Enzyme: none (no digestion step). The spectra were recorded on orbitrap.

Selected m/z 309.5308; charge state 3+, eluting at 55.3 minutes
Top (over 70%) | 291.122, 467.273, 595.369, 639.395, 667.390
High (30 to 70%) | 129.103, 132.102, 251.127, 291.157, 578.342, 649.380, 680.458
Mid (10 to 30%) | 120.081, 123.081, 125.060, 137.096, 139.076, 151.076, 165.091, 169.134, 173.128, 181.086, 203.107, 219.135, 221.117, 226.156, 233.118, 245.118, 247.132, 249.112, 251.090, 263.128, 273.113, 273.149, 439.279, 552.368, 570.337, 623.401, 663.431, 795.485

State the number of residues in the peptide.
Peptide length = 8 residues.

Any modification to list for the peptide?
No reportable modification.

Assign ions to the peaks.
y1+ +L = 132.102; y2+ +S = 219.135; b2+ +KP = 226.156; b5+ +VNR = 595.369; b7+ +IS = 795.485; b5-NH3+ = 578.342; internal PVNR = 467.273; internal PVNRIS = 667.390

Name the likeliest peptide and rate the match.
KPVNRISL [99%]